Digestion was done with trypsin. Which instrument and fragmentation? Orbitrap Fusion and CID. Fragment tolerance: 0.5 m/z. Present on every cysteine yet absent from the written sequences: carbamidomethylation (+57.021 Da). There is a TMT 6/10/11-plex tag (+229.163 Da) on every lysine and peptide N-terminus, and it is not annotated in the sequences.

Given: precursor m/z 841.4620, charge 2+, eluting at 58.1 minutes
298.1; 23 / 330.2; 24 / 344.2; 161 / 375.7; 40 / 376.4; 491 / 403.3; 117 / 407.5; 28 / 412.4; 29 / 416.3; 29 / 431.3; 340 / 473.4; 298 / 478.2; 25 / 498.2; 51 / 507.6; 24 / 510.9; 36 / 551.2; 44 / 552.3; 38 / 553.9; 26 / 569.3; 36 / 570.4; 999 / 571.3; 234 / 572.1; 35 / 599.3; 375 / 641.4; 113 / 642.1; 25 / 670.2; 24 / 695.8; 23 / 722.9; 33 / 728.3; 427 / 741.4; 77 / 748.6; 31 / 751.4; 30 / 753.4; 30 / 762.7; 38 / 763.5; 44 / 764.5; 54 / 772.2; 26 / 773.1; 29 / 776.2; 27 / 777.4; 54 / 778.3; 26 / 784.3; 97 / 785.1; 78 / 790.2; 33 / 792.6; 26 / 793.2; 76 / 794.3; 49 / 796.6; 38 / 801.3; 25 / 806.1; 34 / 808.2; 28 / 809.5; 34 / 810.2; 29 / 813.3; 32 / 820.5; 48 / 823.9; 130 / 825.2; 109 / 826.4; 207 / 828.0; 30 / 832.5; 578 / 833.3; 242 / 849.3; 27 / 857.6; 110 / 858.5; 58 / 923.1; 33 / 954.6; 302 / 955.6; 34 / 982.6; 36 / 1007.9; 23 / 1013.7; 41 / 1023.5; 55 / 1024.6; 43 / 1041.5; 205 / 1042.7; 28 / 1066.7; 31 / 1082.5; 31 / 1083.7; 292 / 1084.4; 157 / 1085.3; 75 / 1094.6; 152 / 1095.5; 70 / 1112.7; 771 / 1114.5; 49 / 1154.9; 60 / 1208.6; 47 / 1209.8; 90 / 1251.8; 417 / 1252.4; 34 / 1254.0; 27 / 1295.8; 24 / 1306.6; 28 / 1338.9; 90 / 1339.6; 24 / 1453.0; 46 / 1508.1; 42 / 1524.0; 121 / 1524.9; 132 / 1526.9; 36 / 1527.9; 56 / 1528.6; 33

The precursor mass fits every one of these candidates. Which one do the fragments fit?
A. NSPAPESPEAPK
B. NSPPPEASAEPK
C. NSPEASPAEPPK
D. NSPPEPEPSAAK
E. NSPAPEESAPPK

Final answer: E, NSPAPEESAPPK. The matched b and y ions number 14 for A, 11 for B, 15 for C, 9 for D and 20 for E.

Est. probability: 0.99
Interpreted peaks: [(376.4, "y1+"), (473.4, "y2+"), (570.4, "y3+"), (641.4, "y4+"), (728.3, "y5+"), (857.6, "y6+"), (1083.7, "y8+"), (1251.8, "y10+"), (1338.9, "y11+"), (344.2, "b1+"), (431.3, "b2+"), (599.3, "b4+"), (954.6, "b7+"), (1041.5, "b8+"), (1112.7, "b9+"), (1209.8, "b10+"), (1306.6, "b11+"), (1066.7, "y8-NH3+"), (1023.5, "b8-H2O+"), (1094.6, "b9-H2O+"), (403.3, "a2+"), (832.5, "precursor-H2O++"), (571.3, "y3+ isotope"), (858.5, "y6+ isotope"), (955.6, "b7+ isotope"), (1042.7, "b8+ isotope")]